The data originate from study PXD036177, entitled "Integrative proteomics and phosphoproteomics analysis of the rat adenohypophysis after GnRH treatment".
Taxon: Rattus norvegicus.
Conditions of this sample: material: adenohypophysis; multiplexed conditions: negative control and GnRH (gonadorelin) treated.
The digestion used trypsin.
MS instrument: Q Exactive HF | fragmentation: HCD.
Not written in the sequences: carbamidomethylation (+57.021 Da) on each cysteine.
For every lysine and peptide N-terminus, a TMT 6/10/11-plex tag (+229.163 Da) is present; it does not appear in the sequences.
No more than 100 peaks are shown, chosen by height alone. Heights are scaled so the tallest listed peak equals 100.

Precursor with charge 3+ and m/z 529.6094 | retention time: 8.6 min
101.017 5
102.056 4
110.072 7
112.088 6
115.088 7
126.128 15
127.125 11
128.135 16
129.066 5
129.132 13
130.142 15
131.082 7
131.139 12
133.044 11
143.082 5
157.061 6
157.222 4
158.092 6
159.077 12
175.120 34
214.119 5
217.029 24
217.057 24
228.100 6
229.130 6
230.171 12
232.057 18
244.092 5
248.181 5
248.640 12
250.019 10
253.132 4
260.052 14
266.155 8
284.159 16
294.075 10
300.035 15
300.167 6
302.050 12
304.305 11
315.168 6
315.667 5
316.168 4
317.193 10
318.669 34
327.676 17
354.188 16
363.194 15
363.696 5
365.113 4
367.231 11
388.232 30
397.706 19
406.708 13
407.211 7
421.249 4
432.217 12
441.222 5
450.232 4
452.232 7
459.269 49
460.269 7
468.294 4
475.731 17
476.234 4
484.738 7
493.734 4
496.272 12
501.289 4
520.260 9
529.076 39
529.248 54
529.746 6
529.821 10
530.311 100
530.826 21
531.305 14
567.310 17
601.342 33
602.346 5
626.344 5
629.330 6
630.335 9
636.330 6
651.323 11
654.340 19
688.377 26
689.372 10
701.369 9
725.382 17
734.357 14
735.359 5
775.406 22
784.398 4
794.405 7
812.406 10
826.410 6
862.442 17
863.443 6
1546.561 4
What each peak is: 175.120 [y1], 317.193 [y3], 388.232 [y4], 459.269 [y5], 601.342 [y7], 688.377 [y8], 775.406 [y9], 862.442 [y10], 367.231 [b1], 496.272 [b2], 248.640 [b2++], 567.310 [b3], 284.159 [b3++], 654.340 [b4], 327.676 [b4++], 725.382 [b5], 363.194 [b5++], 812.406 [b6], 406.708 [b6++], 450.232 [b7++], 493.734 [b8++], 158.092 [y1-NH3], 229.130 [y2-NH3], 300.167 [y3-NH3], 636.330 [b4-H2O], 318.669 [b4-H2O++], 354.188 [b5-H2O++], 794.405 [b6-H2O], 397.706 [b6-H2O++], 441.222 [b7-H2O++], 484.738 [b8-H2O++], 520.260 [b9-H2O++], 626.344 [a4], 115.088 [int(AA-CO)], 131.082 [int(AS-CO)], 143.082 [int(AA)], 159.077 [int(AS)], 214.119 [int(AAA)], 102.056 [Imm-E], 110.072 [Imm-H], 112.088 [Imm-R-NH3], 230.171 [cleaved tag], 126.128 [tag reporter], 127.125 [tag reporter], 128.135 [tag reporter], 129.132 [tag reporter], 130.142 [tag reporter], 131.139 [tag reporter], 363.696 [b5++ isotope], 407.211 [b6++ isotope], 460.269 [y5 isotope], 602.346 [y7 isotope], 863.443 [y10 isotope]
Potential peptides:
* HEASASSSAAAAAAR, 99%
PTMs: only the fixed ones; Formula: C61[13C]4H108N21[15N]O24; Precursor mass error: +3.3 ppm; Bond coverage: 12 of 14; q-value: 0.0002; Organism: Rattus norvegicus; Measured neutral mass: 1585.806 Da; Residues whose order the peaks leave open: none